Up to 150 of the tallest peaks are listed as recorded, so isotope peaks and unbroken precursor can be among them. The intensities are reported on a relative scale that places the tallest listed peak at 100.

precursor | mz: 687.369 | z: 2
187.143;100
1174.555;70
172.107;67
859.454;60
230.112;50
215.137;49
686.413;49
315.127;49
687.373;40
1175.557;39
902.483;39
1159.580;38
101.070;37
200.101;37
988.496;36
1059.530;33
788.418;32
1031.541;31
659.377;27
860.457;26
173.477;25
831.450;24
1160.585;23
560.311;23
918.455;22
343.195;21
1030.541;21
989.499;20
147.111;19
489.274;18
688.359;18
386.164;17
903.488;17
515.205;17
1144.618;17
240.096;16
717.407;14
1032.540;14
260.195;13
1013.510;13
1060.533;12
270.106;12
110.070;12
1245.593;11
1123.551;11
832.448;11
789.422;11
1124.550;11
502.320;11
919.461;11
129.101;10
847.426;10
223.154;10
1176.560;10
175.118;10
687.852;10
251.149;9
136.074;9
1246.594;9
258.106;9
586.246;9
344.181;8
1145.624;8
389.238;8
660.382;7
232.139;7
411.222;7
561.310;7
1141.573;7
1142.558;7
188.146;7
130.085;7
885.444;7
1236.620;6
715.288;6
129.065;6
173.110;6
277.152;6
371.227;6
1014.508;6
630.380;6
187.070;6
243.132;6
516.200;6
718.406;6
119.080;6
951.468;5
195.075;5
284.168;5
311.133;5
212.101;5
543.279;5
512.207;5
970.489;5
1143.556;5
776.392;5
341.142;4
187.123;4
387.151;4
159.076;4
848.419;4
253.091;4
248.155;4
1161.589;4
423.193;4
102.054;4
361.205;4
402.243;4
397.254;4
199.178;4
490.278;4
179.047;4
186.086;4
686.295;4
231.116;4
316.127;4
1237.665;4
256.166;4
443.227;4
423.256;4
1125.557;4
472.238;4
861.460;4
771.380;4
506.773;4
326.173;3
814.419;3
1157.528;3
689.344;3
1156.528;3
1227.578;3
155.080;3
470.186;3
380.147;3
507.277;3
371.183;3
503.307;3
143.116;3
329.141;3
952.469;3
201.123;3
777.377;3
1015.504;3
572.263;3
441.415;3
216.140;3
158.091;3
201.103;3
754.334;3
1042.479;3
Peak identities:
  101.07 Q immonium
  102.05 E immonium
  129.10 y1-H2O
  130.09 y1-NH3
  147.11 y1
  187.14 a2
  188.15 a2 iso1
  215.14 b2
  216.14 b2 iso1
  260.20 y2
  311.13 int(EQA-H2O)
  326.17 b3-H2O
  329.14 int(EQA)
  344.18 b3
  371.23 y3-H2O
  389.24 y3
  443.23 y8-NH3^2
  472.24 b4
  502.32 y4
  506.77 y9-H2O^2
  507.28 y9-H2O^2 iso1
  543.28 b5
  630.38 y5
  717.41 y6
  718.41 y6 iso1
  814.42 y7-NH3
  831.45 y7
  832.45 y7 iso1
  885.44 y8-NH3
  902.48 y8
  903.49 y8 iso1
  1013.51 y9-NH3
  1014.51 y9-NH3 iso1
  1015.50 y9-NH3 iso2
  1030.54 y9
  1141.57 y10-H2O
  1142.56 y10-NH3
  1143.56 y10-NH3 iso1
  1159.58 y10
  1160.59 y10 iso1
  1161.59 y10 iso2
Suggested sequence: TLEQANSQLELK [99%]
Modifications: none
Elemental formula: C58H100N16O22
Explained intensity: 30%
Backbone bonds with an ion: 10 of 11
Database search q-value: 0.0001
Source protein: Type I cytoskeletal 18 (ROHU_030168, A0A498L7I0)
Taxon: Labeo rohita

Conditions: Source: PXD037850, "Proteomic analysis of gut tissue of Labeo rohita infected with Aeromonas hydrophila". Sample source (organism): Labeo rohita. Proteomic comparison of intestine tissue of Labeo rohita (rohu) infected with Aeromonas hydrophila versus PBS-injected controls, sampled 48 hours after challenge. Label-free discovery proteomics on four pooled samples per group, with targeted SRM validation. Experimental condition: material: intestine tissue; treatment: vehicle (PBS injection); time: 48 hours post infection. Proteins were subjected to digestion with trypsin. Instrument = Orbitrap Fusion; fragmentation = HCD.